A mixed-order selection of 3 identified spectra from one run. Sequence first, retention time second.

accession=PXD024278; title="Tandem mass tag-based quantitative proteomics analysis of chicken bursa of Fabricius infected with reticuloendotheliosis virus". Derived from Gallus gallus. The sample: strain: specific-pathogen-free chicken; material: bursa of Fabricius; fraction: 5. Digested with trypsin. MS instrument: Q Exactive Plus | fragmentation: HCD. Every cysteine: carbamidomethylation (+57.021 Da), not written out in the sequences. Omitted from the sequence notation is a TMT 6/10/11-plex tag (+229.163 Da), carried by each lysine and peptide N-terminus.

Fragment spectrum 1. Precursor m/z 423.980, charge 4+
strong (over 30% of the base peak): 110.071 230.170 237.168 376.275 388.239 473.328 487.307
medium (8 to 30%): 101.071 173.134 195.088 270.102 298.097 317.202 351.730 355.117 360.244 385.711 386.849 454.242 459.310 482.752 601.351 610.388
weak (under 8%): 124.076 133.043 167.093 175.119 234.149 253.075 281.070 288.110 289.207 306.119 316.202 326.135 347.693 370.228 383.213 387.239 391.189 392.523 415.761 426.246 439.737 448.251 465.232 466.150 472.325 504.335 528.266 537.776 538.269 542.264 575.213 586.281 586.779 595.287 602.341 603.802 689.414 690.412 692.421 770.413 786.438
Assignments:
376.275: y1 +K
473.328: y2 +P
237.168: y2++
610.388: y3 +H
770.413: y4 +C
385.711: y4++
454.242: y5++ +H
482.752: y6++ +G
603.802: y8++ +NQ
317.202: b1 +S
388.239: b2 +A
487.307: b3 +V
601.351: b4 +N
542.264: b8++
538.269: y7-NH3++
595.287: y8-NH3++
370.228: b2-H2O
289.207: a1
360.244: a2
459.310: a3
167.093: internal-GH-CO
195.088: internal-GH
270.102: internal-HC-CO
298.097: internal-HC
355.117: internal-GHC
101.071: immonium Q
110.071: immonium H
133.043: immonium C(cam)
230.170: tag ion
Putative peptide: SAVNQGHCHPK (confidence 0.99)
Elution time: 7.2 minutes

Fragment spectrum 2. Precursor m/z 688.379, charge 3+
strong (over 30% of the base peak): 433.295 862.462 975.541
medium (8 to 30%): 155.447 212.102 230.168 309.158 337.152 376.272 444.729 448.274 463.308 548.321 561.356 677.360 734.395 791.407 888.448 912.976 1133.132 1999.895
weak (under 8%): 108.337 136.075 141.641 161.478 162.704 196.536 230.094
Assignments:
376.272: y1 +K
433.295: y2 +G
548.321: y3 +N[+0.9840]
677.360: y4 +E
791.407: y5 +N
888.448: y6 +P
444.729: y6++
448.274: b2 +AF
561.356: b3 +I
862.462: b5 +WD
975.541: b6 +L
212.102: internal-PN
230.168: tag ion
Putative peptide: AFIWDLISPNEN[+0.9840]GK (confidence 0.99)
Elution time: 36.0 minutes

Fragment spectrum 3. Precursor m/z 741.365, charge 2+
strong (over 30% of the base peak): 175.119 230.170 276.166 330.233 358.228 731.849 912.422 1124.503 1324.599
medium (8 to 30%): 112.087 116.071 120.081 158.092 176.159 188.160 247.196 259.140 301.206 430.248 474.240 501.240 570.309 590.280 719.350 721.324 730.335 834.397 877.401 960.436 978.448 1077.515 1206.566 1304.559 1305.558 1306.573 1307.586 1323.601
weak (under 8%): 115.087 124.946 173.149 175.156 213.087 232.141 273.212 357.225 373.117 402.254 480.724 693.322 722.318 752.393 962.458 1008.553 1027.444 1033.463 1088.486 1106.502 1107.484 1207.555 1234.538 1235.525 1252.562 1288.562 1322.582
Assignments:
175.119: y1 +R
276.166: y2 +T
752.393: y6
912.422: y7 +C
1027.444: y8 +N[+0.9840]
1124.503: y9 +P
358.228: b1 +Q
570.309: b3 +PN[+0.9840]
730.335: b4 +C
877.401: b5 +F
978.448: b6 +T
1077.515: b7 +V
1206.566: b8 +E
158.092: y1-NH3
259.140: y2-NH3
1106.502: y9-H2O
1107.484: y9-NH3
960.436: b6-H2O
330.233: a1
213.087: internal-PN[+0.9840]
373.117: internal-PN[+0.9840]C
112.087: immonium R-NH3
120.081: immonium F
230.170: tag ion
Putative peptide: QPN[+0.9840]CFTVETR (confidence 0.99)
Elution time: 16.4 minutes